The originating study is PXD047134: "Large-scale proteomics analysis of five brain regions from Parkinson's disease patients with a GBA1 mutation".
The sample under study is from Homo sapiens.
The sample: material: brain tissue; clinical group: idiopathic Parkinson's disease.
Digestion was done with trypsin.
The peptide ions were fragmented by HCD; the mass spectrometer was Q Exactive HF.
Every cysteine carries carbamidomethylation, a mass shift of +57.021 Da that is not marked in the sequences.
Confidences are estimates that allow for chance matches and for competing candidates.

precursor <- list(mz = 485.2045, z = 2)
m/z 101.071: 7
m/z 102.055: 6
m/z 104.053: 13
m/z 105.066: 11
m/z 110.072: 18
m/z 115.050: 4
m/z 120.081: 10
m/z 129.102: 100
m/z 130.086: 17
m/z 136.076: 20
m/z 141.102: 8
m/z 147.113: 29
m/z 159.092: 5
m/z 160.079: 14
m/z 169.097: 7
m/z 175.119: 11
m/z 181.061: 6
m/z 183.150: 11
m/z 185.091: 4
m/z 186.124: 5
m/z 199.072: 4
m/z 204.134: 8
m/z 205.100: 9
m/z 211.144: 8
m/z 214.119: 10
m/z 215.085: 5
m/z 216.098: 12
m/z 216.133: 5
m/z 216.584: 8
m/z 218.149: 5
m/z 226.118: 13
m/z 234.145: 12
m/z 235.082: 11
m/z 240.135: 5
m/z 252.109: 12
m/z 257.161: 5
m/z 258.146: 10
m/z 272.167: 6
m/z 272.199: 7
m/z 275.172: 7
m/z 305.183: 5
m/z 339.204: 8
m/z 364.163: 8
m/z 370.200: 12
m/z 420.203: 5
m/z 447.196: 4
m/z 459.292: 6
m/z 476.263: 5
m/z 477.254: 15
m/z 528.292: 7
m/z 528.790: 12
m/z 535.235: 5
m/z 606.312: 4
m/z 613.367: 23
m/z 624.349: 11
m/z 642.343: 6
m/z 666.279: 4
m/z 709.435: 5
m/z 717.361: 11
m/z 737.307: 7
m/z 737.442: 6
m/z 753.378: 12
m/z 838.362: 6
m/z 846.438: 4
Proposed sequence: MTAMDN[Deamidated]ASK
Posterior probability: 0.98
Also possible: none
Chemical formula: C37H64N10O16S2
Calculated monoisotopic mass: 968.3943 Da
Precursor mass error: +0.1 ppm
Matched intensity: 34%
Cleavages seen: 8 of 8
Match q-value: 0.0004
Protein: ATP synthase F(1) complex subunit gamma, mitochondrial (ATP5F1C, P36542)
Species: Homo sapiens
Order taken from the database: none
Annotation:
Imm-M: 104.05
y1-H2O: 129.10
y1-NH3: 130.09
y1: 147.11
a2: 205.10
b2-H2O: 215.09
y2-H2O: 216.13
y2: 234.15
y3: 305.18
y4: 420.20
y5: 535.24
y6: 666.28
y7: 737.31
y8: 838.36